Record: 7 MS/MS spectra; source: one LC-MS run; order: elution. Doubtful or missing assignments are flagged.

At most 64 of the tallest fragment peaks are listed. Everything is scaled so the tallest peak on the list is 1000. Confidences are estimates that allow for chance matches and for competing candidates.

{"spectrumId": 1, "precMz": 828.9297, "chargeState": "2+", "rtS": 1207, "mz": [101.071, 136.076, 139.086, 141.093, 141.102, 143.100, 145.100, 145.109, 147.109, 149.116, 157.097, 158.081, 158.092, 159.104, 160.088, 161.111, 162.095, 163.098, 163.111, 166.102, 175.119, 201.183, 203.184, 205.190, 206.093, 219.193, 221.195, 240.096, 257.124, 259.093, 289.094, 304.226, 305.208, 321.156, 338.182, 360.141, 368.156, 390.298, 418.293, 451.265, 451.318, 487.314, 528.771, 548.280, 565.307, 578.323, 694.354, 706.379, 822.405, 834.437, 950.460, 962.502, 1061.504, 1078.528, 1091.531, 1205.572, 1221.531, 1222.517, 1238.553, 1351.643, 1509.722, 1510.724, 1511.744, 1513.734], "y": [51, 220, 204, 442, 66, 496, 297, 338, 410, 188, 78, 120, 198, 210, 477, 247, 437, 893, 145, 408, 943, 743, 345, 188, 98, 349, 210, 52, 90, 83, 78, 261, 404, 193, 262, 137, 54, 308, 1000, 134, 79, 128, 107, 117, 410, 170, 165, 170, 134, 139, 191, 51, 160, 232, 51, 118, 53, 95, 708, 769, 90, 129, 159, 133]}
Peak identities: 175.119 is y1 +R | 338.182 is y2 +Y | 451.265 is y3 +I | 565.307 is y4 +N | 694.354 is y5 +E | 822.405 is y6 +Q | 950.460 is y7 +Q | 1078.528 is y8 +Q | 1238.553 is y9 +C[Carbamidomethyl] | 418.293 is b1 +[iTRAQ8plex]-I | 578.323 is b2 +C[Carbamidomethyl] | 706.379 is b3 +Q | 834.437 is b4 +Q | 962.502 is b5 +Q | 1091.531 is b6 +E | 1205.572 is b7 +N | 158.092 is y1-NH3 | 321.156 is y2-NH3 | 548.280 is y4-NH3 | 1061.504 is y8-NH3 | 1221.531 is y9-NH3 | 390.298 is a1 | 101.071 is Imm-Q | 136.076 is Imm-Y | 305.208 is intact tag
Best hit: [iTRAQ8plex]-IC[Carbamidomethyl]QQQENIYR with an M+1 precursor - near certain

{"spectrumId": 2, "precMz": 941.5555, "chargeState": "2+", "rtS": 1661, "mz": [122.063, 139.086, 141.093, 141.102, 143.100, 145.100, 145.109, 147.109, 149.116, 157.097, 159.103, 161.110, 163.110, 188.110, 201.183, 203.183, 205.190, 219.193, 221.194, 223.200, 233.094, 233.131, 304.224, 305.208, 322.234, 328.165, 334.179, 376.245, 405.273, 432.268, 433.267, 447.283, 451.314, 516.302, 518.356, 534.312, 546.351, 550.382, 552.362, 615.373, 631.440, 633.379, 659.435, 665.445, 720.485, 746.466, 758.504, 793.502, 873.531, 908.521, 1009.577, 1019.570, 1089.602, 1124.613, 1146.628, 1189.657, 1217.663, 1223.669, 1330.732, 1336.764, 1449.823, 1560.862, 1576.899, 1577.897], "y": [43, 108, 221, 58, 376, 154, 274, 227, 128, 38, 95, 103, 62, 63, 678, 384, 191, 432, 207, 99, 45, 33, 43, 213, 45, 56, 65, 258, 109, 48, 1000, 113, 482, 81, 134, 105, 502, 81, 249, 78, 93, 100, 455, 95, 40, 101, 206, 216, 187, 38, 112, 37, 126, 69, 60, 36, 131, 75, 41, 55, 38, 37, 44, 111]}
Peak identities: 451.314 is y1 +K[iTRAQ8plex] | 552.362 is y2 +T | 665.445 is y3 +I | 793.502 is y5 +GA | 908.521 is y6 +D | 1009.577 is y7 +T | 1124.613 is y8 +D | 1223.669 is y9 +V | 1336.764 is y10 +L | 1449.823 is y11 +L | 433.267 is b1 +[iTRAQ8plex]-Q | 546.351 is b2 +L | 659.435 is b3 +L | 758.504 is b4 +V | 873.531 is b5 +D | 1089.602 is b7 +TD | 1146.628 is b8 +G | 1217.663 is b9 +A | 1330.732 is b10 +I | 405.273 is a1 | 518.356 is a2 | 631.440 is a3 | 1189.657 is a9 | 305.208 is intact tag
Best hit: [iTRAQ8plex]-QLLVDTDGAITK[iTRAQ8plex] - near certain

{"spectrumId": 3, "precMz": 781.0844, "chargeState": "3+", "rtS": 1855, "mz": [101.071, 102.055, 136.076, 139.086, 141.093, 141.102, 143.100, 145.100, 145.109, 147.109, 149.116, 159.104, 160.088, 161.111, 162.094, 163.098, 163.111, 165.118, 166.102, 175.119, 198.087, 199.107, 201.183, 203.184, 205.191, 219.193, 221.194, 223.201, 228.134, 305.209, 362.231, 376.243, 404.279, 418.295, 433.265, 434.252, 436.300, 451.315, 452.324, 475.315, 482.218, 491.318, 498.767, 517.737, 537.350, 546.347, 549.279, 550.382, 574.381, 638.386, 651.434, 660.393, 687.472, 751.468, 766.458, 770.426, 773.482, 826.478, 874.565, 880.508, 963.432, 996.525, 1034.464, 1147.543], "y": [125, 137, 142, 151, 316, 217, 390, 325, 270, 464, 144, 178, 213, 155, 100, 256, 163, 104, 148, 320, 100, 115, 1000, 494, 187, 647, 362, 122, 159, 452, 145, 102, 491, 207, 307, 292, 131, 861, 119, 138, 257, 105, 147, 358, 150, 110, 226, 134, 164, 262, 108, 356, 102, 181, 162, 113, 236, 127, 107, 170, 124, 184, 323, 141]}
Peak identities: 451.315 is y1 +K[iTRAQ8plex] | 550.382 is y2 +V | 651.434 is y3 +T | 766.458 is y4 +D | 434.252 is b1 +[iTRAQ8plex]-E | 549.279 is b2 +N[Deamidated] | 963.432 is b6 | 1034.464 is b7 +A | 1147.543 is b8 +I | 101.071 is Imm-Q | 102.055 is Imm-E | 305.209 is intact tag
Best hit: [iTRAQ8plex]-EN[Deamidated]GENNAIVQSLDTVK[iTRAQ8plex] with an M+1 precursor - likely or [iTRAQ8plex]-EN[Deamidated]GENNAIVQ[Deamidated]SLDTVK[iTRAQ8plex] - long shot

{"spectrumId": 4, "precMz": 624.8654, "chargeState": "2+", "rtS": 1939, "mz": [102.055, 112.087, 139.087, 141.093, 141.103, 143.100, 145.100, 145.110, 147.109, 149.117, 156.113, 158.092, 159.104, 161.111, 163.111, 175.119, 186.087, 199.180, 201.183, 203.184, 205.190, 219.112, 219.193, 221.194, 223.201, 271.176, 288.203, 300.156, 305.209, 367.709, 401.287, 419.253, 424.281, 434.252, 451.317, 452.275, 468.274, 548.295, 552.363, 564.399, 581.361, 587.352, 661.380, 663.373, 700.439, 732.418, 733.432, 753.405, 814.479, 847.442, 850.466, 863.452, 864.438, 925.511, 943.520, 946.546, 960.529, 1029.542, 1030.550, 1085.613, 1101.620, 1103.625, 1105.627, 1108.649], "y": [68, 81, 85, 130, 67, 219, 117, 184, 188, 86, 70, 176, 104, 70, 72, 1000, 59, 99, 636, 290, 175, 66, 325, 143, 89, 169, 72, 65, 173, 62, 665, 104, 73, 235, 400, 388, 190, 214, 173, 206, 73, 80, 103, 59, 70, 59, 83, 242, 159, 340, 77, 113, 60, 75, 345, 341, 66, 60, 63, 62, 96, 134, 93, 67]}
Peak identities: 175.119 is y1 +R | 288.203 is y2 +L | 401.287 is y3 +L | 587.352 is y5 +AD | 700.439 is y6 +L | 814.479 is y7 +N | 434.252 is b1 +[iTRAQ8plex]-E | 548.295 is b2 +N | 661.380 is b3 +L | 732.418 is b4 +A | 847.442 is b5 +D | 960.529 is b6 +L | 158.092 is y1-NH3 | 271.176 is y2-NH3 | 300.156 is internal-LAD | 102.055 is Imm-E | 112.087 is Imm-R-NH3
Best hit: [iTRAQ8plex]-ENLADLLR with an M+1 precursor - near certain

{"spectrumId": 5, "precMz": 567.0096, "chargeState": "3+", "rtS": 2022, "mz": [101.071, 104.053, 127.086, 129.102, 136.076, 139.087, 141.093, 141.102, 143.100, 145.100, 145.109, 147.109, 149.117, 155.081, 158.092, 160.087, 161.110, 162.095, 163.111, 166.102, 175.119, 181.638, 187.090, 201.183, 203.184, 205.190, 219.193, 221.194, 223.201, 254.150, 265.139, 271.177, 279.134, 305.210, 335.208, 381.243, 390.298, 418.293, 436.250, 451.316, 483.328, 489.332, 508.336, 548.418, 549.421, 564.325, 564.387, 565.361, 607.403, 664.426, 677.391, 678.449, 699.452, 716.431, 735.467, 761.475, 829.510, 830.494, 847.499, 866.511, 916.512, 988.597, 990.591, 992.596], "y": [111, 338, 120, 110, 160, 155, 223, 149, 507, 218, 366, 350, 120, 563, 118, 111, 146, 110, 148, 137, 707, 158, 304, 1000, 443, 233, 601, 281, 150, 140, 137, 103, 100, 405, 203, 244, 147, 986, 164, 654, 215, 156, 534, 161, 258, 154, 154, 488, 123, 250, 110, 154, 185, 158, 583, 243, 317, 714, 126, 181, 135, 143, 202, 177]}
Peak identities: 451.316 is y1 +K[iTRAQ8plex] | 508.336 is y2 +G | 607.403 is y3 +V | 664.426 is y4 +G | 761.475 is y5 +P | 381.243 is y5²⁺ | 418.293 is b1 +[iTRAQ8plex]-I | 565.361 is b2 +F | 678.449 is b3 +I | 735.467 is b4 +G | 866.511 is b5 +M | 390.298 is a1 | 254.150 is internal-PGV | 104.053 is Imm-M | 305.210 is intact tag
Best hit: [iTRAQ8plex]-IFIGMAPGVGK[iTRAQ8plex] with an M+1 precursor - near certain

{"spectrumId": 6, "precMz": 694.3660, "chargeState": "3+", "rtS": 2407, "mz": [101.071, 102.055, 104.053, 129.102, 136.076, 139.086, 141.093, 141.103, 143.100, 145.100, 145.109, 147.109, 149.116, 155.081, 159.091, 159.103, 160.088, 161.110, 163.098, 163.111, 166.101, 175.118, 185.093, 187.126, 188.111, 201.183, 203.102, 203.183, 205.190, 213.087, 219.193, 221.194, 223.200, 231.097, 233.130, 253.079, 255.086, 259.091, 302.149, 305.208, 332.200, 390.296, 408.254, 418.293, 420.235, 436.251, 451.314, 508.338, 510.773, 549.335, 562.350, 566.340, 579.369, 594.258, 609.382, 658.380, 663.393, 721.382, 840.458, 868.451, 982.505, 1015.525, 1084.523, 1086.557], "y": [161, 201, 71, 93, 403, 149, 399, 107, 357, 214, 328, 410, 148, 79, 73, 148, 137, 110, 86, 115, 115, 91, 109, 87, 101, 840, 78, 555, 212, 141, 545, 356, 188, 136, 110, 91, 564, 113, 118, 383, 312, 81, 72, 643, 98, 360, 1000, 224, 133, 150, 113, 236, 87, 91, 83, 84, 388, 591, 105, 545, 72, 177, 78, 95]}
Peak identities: 451.314 is y1 +K[iTRAQ8plex] | 566.340 is y2 +D | 663.393 is y3 +P | 332.200 is y3²⁺ | 436.251 is b1 +[iTRAQ8plex]-M | 549.335 is b2 +L | 721.382 is b4 +GD | 868.451 is b5 +F | 1015.525 is b6 +F | 1086.557 is b7 +A | 408.254 is a1 | 840.458 is a5 | 102.055 is Imm-E | 104.053 is Imm-M | 305.208 is intact tag
Best hit: [iTRAQ8plex]-MLGDFFATETPDK[iTRAQ8plex] with an M+1 precursor - near certain

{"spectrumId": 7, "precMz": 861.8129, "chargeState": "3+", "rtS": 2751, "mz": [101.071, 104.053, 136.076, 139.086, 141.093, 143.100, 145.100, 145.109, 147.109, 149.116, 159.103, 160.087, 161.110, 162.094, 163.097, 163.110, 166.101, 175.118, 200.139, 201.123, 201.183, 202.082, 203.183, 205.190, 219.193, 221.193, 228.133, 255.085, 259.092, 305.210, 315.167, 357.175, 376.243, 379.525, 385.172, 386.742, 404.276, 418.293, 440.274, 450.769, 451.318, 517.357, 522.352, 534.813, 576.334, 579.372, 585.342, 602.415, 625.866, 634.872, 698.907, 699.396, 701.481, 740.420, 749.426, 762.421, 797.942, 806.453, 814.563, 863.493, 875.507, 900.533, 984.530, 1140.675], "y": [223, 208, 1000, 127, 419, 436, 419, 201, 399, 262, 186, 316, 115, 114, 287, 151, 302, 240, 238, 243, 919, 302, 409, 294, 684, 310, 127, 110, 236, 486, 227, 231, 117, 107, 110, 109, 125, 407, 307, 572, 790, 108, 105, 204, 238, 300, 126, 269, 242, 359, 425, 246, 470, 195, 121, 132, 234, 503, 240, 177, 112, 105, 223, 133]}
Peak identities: 451.318 is y1 +K[iTRAQ8plex] | 522.352 is y2 +A | 579.372 is y3 +G | 376.243 is b1 +[iTRAQ8plex]-A | 602.415 is b3 +LL | 701.481 is b4 +V | 814.563 is b5 +L | 1140.675 is b9-H2O | 136.076 is Imm-Y | 305.210 is intact tag
Best hit: [iTRAQ8plex]-ALLVLADGTVYEGYSFGAK[iTRAQ8plex] with an M+1 precursor - likely

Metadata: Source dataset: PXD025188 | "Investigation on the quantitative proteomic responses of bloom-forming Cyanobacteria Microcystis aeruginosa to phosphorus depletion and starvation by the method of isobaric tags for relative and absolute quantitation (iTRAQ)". Organism of origin: Microcystis aeruginosa. Cells ground in liquid nitrogen, TCA/acetone precipitation, SDT lysis, FASP trypsin digestion, 8-plex iTRAQ labelling, pooled, SCX fractionation into 15 fractions, C18 nanoLC-MS/MS (60 min) on Q Exactive, positive mode, top-10 HCD. Recorded for this sample: strain: FACHB-905; material: cells; medium: BG-11 with varied phosphorus; time: 7 days; mixed conditions: phosphorus 5.4 mg/L (2 replicates), 0.054 mg/L (3 replicates), 0 mg/L (3 replicates); fraction: SCX fraction 5. Proteolytic enzyme: trypsin. The fragmentation method was HCD, and the measurements were made on Q Exactive HF.